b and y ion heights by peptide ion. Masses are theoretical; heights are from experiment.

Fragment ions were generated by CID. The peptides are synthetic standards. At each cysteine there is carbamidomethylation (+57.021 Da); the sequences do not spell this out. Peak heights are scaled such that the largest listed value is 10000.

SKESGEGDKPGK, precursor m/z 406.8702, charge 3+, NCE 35
* 147.113 618 y1
* 215.145 518 y4++
* 216.134 1849 b2
* 245.119 87 b5++
* 272.658 279 y5++
* 301.169 5649 y6++
* 301.187 5649 y3
* 309.640 537 b6++
* 338.151 125 b7++
* 345.177 861 b3
* 365.690 388 y7++
* 395.664 741 b8++
* 429.282 789 y4
* 432.209 209 b4
* 437.717 2195 y9++
* 489.230 823 b5
* 502.238 10000 y10++
* 544.309 235 y5
* 566.286 115 y11++
* 601.330 2372 y6
* 618.273 547 b6
* 675.294 292 b7
* 787.394 245 y8
* 790.321 656 b8
* 918.416 71 b9

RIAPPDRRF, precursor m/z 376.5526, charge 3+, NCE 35
* 166.086 4829 y1
* 171.118 128 b3++
* 219.645 560 b4++
* 239.648 10000 y3++
* 268.171 186 b5++
* 270.192 423 b2
* 297.161 1750 y4++
* 322.187 4648 y2
* 341.230 9502 b3
* 345.688 533 y5++
* 394.214 627 y6++
* 403.735 462 b7++
* 429.733 1725 y7++
* 438.282 1118 b4
* 478.288 698 y3
* 481.786 1885 b8++
* 486.275 1050 y8++
* 535.335 1597 b5
* 593.315 729 y4
* 650.362 3401 b6
* 690.368 63 y5
* 787.421 19 y6
* 806.463 16 b7
* 858.458 9 y7

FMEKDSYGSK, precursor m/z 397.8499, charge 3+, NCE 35
* 117.576 8 y2++
* 146.087 19 y3++
* 147.113 111 y1
* 227.618 181 y4++
* 234.145 57 y2
* 268.630 35 b4++
* 271.134 84 y5++
* 279.116 1249 b2
* 291.166 1407 y3
* 326.144 405 b5++
* 328.648 75 y6++
* 369.660 391 b6++
* 392.695 243 y7++
* 408.159 103 b3
* 451.192 238 b7++
* 454.230 557 y4
* 457.217 10000 y8++
* 522.737 5059 y9++
* 523.218 3462 b9++
* 536.254 65 b4
* 541.262 396 y5
* 651.281 90 b5
* 656.289 386 y6
* 738.313 207 b6
* 784.384 88 y7
* 901.376 40 b7
* 913.426 11 y8
* 958.398 16 b8

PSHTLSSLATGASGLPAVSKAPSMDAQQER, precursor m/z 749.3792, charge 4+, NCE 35
* 212.103 2 b4++
* 280.643 9 y4++
* 304.162 23 y2
* 312.161 18 b6++
* 316.162 14 y5++
* 322.151 37 b3
* 412.219 80 b8++
* 423.199 19 b4
* 432.220 44 y3
* 439.195 74 y7++
* 447.738 113 b9++
* 498.261 164 b10++
* 526.772 210 b11++
* 531.238 301 y9++
* 536.283 95 b5
* 538.935 2103 y15+++
* 560.279 72 y4
* 562.291 476 b12++
* 566.756 198 y10++
* 576.630 167 y16+++
* 605.807 990 b13++
* 621.671 82 b20+++
* 623.315 229 b6
* 624.648 114 y18+++
* 630.804 114 y11++
* 631.316 289 y5
* 634.318 465 b14++
* 645.350 155 b21+++
* 648.327 91 y19+++
* 667.334 291 y20+++
* 674.320 382 y12++
* 677.701 532 b22+++
* 690.859 2179 b15++
* 706.711 237 b23+++
* 710.347 136 b7
* 723.854 331 y13++
* 724.695 216 y22+++
* 739.386 79 b16++
* 759.372 137 y14++
* 788.734 160 b25+++
* 807.899 10000 y15++
* 812.413 40 b26+++
* 823.431 150 b8
* 824.439 209 b18++
* 855.099 84 b27+++
* 867.955 179 b19++
* 877.383 99 y7
* 891.789 48 y27+++
* 892.952 2644 y17++
* 894.468 1105 b9
* 897.785 208 b28+++
* 932.002 148 b20++
* 936.468 1655 y18++
* 937.475 627 y28+++
* 940.799 60 b29+++
* 964.415 94 y8
* 966.486 24 y29+++
* 967.521 325 b21++
* 971.986 696 y19++
* 995.516 175 b10
* 1000.497 1129 y20++
* 1051.021 453 y21++
* 1052.537 224 b11
* 1059.563 70 b23++
* 1061.468 261 y9
* 1123.574 80 b12
* 1132.505 61 y10
* 1143.081 23 y23++
* 1182.597 45 b25++
* 1210.606 9 b13
* 1218.115 17 b26++
* 1230.113 10 y25++
* 1267.628 34 b14
* 1346.174 9 b28++
* 1347.632 5 y12
* 1380.712 238 b15
* 1410.695 7 b29++

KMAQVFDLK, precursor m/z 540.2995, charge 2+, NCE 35
* 230.123 10 b4++
* 260.143 4099 b2
* 260.197 4099 y2
* 279.657 11 b5++
* 311.184 7 y5++
* 331.180 91 b3
* 353.191 9 b6++
* 375.213 175 y6++
* 375.224 175 y3
* 410.705 32 b7++
* 410.732 32 y7++
* 459.238 67 b4
* 467.247 30 b8++
* 476.252 57 y8++
* 522.292 613 y4
* 558.307 215 b5
* 621.361 283 y5
* 705.375 194 b6
* 749.419 237 y6
* 820.402 10000 b7
* 820.456 10000 y7
* 933.486 711 b8
* 951.497 2534 y8

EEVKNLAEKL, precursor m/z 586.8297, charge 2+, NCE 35
* 259.092 1664 b2
* 260.197 3403 y2
* 287.184 90 y5++
* 344.205 42 y6++
* 357.195 129 b6++
* 358.161 853 b3
* 389.239 1500 y3
* 408.253 725 y7++
* 457.787 10000 y8++
* 460.277 2280 y4
* 486.256 161 b4
* 521.282 6001 b9++
* 522.308 2247 y9++
* 573.361 975 y5
* 600.299 306 b5
* 687.404 3735 y6
* 713.383 919 b6
* 784.420 1748 b7
* 815.499 3486 y7
* 913.463 4810 b8
* 914.567 4297 y8
* 1041.557 350 b9

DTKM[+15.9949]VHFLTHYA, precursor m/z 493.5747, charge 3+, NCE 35
* 173.092 33 b3++
* 217.082 481 b2
* 246.116 147 y4++
* 246.610 147 b4++
* 253.118 3395 y2
* 296.144 114 b5++
* 302.658 79 y5++
* 345.177 173 b3
* 364.673 2338 b6++
* 376.192 578 y6++
* 390.177 552 y3
* 438.208 1263 b7++
* 444.722 1023 y7++
* 492.212 5 b4
* 494.256 80 y8++
* 494.750 80 b8++
* 545.273 491 b9++
* 567.774 1481 y9++
* 591.281 1941 b5
* 604.309 4676 y5
* 613.803 10000 b10++
* 631.821 2976 y10++
* 682.345 748 y11++
* 695.335 546 b11++
* 728.340 703 b6
* 751.377 3060 y6
* 875.408 76 b7
* 888.436 166 y7
* 987.505 20 y8
* 988.492 168 b8
* 1089.540 268 b9
* 1134.540 9 y9

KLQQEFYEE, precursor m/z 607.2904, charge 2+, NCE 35
* 242.186 298 b2
* 277.103 1943 y2
* 314.177 20 b5++
* 370.245 1142 b3
* 387.711 168 b6++
* 440.166 3196 y3
* 469.243 924 b7++
* 498.303 1145 b4
* 533.764 3965 b8++
* 587.235 2094 y4
* 627.346 2494 b5
* 716.277 1194 y5
* 774.414 6924 b6
* 844.336 2283 y6
* 937.478 10000 b7
* 972.395 517 y7
* 1066.520 8081 b8
* 1085.479 237 y8

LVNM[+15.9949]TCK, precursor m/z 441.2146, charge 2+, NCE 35
* 147.113 541 y1
* 213.160 1974 b2
* 278.117 107 y4++
* 327.203 62 b3
* 335.138 1365 y5++
* 384.673 983 y6++
* 408.191 1588 y3
* 474.238 507 b4
* 555.227 817 y4
* 575.286 552 b5
* 669.269 10000 y5
* 735.316 699 b6
* 768.338 605 y6

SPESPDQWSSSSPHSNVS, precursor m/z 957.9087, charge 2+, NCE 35
* 314.135 673 b3
* 319.161 83 y3
* 401.167 1152 b4
* 406.193 146 y4
* 451.204 53 y9++
* 498.219 85 b5
* 543.252 1168 y5
* 613.246 1415 b6
* 640.305 4399 y6
* 709.303 488 y13++
* 727.337 2145 y7
* 741.305 1367 b7
* 755.316 892 b14++
* 757.829 2457 y14++
* 798.832 704 b15++
* 801.345 2505 y15++
* 814.369 1606 y8
* 855.853 3972 b16++
* 865.866 828 y16++
* 901.401 2656 y9
* 905.387 10000 b17++
* 914.393 1324 y17++
* 927.384 2301 b8
* 988.433 4814 y10
* 1014.416 1155 b9
* 1101.448 667 b10
* 1174.512 2869 y11
* 1188.480 985 b11
* 1275.512 1582 b12
* 1302.571 1007 y12
* 1372.565 135 b13
* 1417.598 290 y13
* 1509.624 731 b14
* 1514.651 4106 y14
* 1596.656 175 b15
* 1601.683 1561 y15
* 1710.699 6 b16
* 1730.725 258 y16
* 1827.778 6 y17

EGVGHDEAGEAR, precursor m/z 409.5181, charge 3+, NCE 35
* 175.119 358 y1
* 187.071 433 b2
* 188.103 165 y3++
* 216.614 2622 y4++
* 246.156 1895 y2
* 252.132 2542 y5++
* 286.140 57 b3
* 298.127 51 b6++
* 316.654 80 y6++
* 343.161 71 b4
* 374.167 215 y7++
* 375.199 1968 y3
* 398.167 7832 b8++
* 426.678 96 b9++
* 432.220 10000 y4
* 442.696 417 y8++
* 471.207 2910 y9++
* 491.199 72 b10++
* 503.257 2250 y5
* 520.741 276 y10++
* 526.718 45 b11++
* 549.252 145 y11++
* 595.247 28 b6
* 632.300 60 y6
* 795.327 5 b8
* 852.348 5 b9
* 884.386 10 y8
* 941.407 7 y9

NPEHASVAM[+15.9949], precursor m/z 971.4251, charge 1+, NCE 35
* 336.159 113 y3
* 341.146 134 b3
* 423.191 225 y4
* 478.204 881 b4
* 494.228 369 y5
* 549.242 2622 b5
* 631.287 5859 y6
* 636.274 1488 b6
* 735.342 6309 b7
* 760.329 3420 y7
* 806.379 10000 b8
* 857.382 3008 y8

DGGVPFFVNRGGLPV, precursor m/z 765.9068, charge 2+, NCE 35
* 215.139 348 y2
* 230.077 270 b3
* 328.223 163 y3
* 329.146 820 b4
* 385.245 39 y4
* 406.243 4 y8++
* 426.198 41 b5
* 442.266 113 y5
* 479.777 3 y9++
* 545.277 27 b10++
* 553.311 7 y10++
* 573.267 193 b6
* 598.367 310 y6
* 601.838 10000 y11++
* 602.299 10000 b12++
* 651.372 230 y12++
* 658.841 1014 b13++
* 679.883 55 y13++
* 707.367 572 b14++
* 712.410 1029 y7
* 720.335 404 b7
* 811.478 667 y8
* 819.404 581 b8
* 933.446 160 b9
* 958.547 715 y9
* 1089.548 533 b10
* 1105.615 148 y10
* 1146.569 130 b11
* 1202.668 4700 y11
* 1203.591 2179 b12
* 1301.736 20 y12
* 1316.675 6929 b13